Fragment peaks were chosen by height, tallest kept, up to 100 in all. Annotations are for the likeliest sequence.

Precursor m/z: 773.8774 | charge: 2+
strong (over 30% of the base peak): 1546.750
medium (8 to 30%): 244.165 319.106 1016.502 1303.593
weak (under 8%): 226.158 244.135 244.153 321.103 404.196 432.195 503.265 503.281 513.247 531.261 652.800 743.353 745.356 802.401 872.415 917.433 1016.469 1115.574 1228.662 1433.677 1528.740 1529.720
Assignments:
- y2, 244.165
- y7, 802.401
- y8, 917.433
- y9, 1016.502
- y10, 1115.574
- y11, 1228.662
- b3, 319.106
- b4, 432.195
- b5, 531.261
- b7, 745.356
- b12, 1303.593
- b5-H2O, 513.247
- a4, 404.196
- a5, 503.265
- precursor, 1546.750
Top hit: C[Carbamidomethyl]GTLVVDETRGDPK (probable, 90%)
PTMs: carbamidomethylation on C1
Molecular formula: C63H107N19O24S
Calculated monoisotopic mass: 1545.7457 Da
Bonds covered: 6 of 13
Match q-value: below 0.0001
Protein: Proline iminopeptidase (CCNA_00357, A0A0H3C4C7)
Protein positions: 48-61
Species: Caulobacter vibrioides
Precursor neutral mass: 1545.740 Da
Residues the ladder does not order: C1-T3, E8-D12, P13-K14

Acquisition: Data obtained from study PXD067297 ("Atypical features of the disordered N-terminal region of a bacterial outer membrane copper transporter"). The sample under study is from Caulobacter vibrioides NA1000. Caulobacter vibrioides strains with mutated or truncated PcoB (outer membrane copper transporter) and PcoA were compared by proteomics of periplasmic/outer membrane fractions. The study asks how the PcoB N-terminal domain affects PcoA and PcoB abundance and stability. Experimental condition: strain: NA1000; medium: PYE. enzyme=trypsin. Spectra were acquired on timsTOF Pro.